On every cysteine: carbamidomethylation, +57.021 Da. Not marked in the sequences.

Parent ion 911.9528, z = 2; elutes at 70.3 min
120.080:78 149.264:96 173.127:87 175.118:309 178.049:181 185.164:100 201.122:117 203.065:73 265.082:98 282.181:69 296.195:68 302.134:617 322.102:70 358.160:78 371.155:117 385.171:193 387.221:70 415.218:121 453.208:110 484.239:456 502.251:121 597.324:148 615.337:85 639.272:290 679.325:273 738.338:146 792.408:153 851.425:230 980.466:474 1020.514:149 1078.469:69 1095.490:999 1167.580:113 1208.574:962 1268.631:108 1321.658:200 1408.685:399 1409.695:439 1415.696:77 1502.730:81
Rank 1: SDVISILN(+0.98)ELVGEYDR
Confidence in the match: secure
Modified residues: deamidation on N8 | Molecular formula: C79H127N19O30 | Matched intensity: 77% | Cleavages seen: 12 of 15 | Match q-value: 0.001
Annotated peaks: 175.118 is y1 +R; 453.208 is y3 +YD; 639.272 is y5 +GE; 738.338 is y6 +V; 851.425 is y7 +L; 980.466 is y8 +E; 1095.490 is y9 +N(+0.98); 1208.574 is y10 +L; 1321.658 is y11 +I; 1408.685 is y12 +S; 203.065 is b2 +SD; 302.134 is b3 +V; 415.218 is b4 +I; 502.251 is b5 +S; 615.337 is b6 +I; 1078.469 is y9-NH3; 484.239 is b5-H2O; 597.324 is b6-H2O; 387.221 is a4; 173.127 is internal IS-CO; 201.122 is internal IS; 358.160 is internal LN(+0.98)E; 1409.695 is y12 isotope

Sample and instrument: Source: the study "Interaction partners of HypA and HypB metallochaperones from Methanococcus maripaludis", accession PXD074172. The sample under study is from Methanococcus maripaludis. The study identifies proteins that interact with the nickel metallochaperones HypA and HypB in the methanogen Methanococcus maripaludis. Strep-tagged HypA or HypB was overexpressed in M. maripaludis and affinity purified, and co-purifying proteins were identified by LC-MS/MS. The sample: material: Strep-Tactin affinity-purified protein complexes. The digest was prepared with trypsin. The data come from Orbitrap Fusion Lumos.